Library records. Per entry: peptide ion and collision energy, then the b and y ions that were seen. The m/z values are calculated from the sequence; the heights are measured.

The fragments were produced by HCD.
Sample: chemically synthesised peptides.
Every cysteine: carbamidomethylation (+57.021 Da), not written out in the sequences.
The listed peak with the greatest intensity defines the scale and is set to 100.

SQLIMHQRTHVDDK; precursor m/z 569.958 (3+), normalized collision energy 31
	MZ = 147.113 ab = 8 ion = y1
	MZ = 216.098 ab = 55 ion = b2
	MZ = 262.140 ab = 30 ion = y2
	MZ = 329.182 ab = 19 ion = b3
	MZ = 377.167 ab = 8 ion = y3
	MZ = 442.266 ab = 3 ion = b4
	MZ = 476.235 ab = 4 ion = y4
	MZ = 499.754 ab = 4 ion = y8(2+)
	MZ = 548.290 ab = 2 ion = b9(2+)
	MZ = 568.284 ab = 21 ion = y9(2+)
	MZ = 613.294 ab = 2 ion = y5
	MZ = 616.819 ab = 7 ion = b10(2+)
	MZ = 633.804 ab = 42 ion = y10(2+)
	MZ = 666.354 ab = 2 ion = b11(2+)
	MZ = 690.346 ab = 53 ion = y11(2+)
	MZ = 710.365 ab = 1 ion = b6
	MZ = 714.342 ab = 2 ion = y6
	MZ = 723.867 ab = 25 ion = b12(2+)
	MZ = 746.888 ab = 100 ion = y12(2+)
	MZ = 781.381 ab = 6 ion = b13(2+)
	MZ = 810.917 ab = 2 ion = y13(2+)
	MZ = 870.443 ab = 2 ion = y7
	MZ = 998.501 ab = 2 ion = y8
	MZ = 1135.560 ab = 2 ion = y9
	MZ = 1232.632 ab = 1 ion = b10
	MZ = 1266.601 ab = 1 ion = y10

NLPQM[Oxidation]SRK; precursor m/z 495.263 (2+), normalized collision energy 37
	MZ = 147.113 ab = 21 ion = y1
	MZ = 228.134 ab = 16 ion = b2
	MZ = 303.214 ab = 4 ion = y2
	MZ = 325.187 ab = 4 ion = b3
	MZ = 381.700 ab = 100 ion = y6(2+)
	MZ = 390.246 ab = 7 ion = y3
	MZ = 438.242 ab = 6 ion = y7(2+)
	MZ = 537.281 ab = 15 ion = y4
	MZ = 665.340 ab = 16 ion = y5
	MZ = 762.393 ab = 94 ion = y6

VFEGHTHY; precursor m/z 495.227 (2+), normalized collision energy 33
	MZ = 182.081 ab = 17 ion = y1
	MZ = 247.144 ab = 50 ion = b2
	MZ = 279.127 ab = 4 ion = y4(2+)
	MZ = 307.638 ab = 12 ion = y5(2+)
	MZ = 319.140 ab = 88 ion = y2
	MZ = 372.159 ab = 9 ion = y6(2+)
	MZ = 404.690 ab = 3 ion = b7(2+)
	MZ = 420.188 ab = 50 ion = y3
	MZ = 445.693 ab = 60 ion = y7(2+)
	MZ = 557.247 ab = 18 ion = y4
	MZ = 570.267 ab = 3 ion = b5
	MZ = 614.268 ab = 80 ion = y5
	MZ = 671.315 ab = 4 ion = b6
	MZ = 743.311 ab = 100 ion = y6
	MZ = 808.374 ab = 3 ion = b7
	MZ = 890.379 ab = 68 ion = y7

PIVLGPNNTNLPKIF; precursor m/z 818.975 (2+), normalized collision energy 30
	MZ = 166.086 ab = 5 ion = y1
	MZ = 211.144 ab = 97 ion = b2
	MZ = 279.170 ab = 7 ion = y2
	MZ = 310.213 ab = 100 ion = b3
	MZ = 407.265 ab = 5 ion = y3
	MZ = 423.297 ab = 22 ion = b4
	MZ = 480.318 ab = 11 ion = b5
	MZ = 504.318 ab = 45 ion = y4
	MZ = 579.319 ab = 4 ion = y10(2+)
	MZ = 607.830 ab = 4 ion = y11(2+)
	MZ = 617.402 ab = 5 ion = y5
	MZ = 664.372 ab = 5 ion = y12(2+)
	MZ = 691.414 ab = 1 ion = b7
	MZ = 713.906 ab = 4 ion = y13(2+)
	MZ = 731.445 ab = 4 ion = y6
	MZ = 736.435 ab = 9 ion = b14(2+)
	MZ = 832.493 ab = 4 ion = y7
	MZ = 946.536 ab = 3 ion = y8
	MZ = 1020.547 ab = 6 ion = b10
	MZ = 1060.579 ab = 1 ion = y9
	MZ = 1133.631 ab = 19 ion = b11
	MZ = 1157.631 ab = 27 ion = y10
	MZ = 1214.653 ab = 59 ion = y11
	MZ = 1327.737 ab = 33 ion = y12
	MZ = 1426.805 ab = 19 ion = y13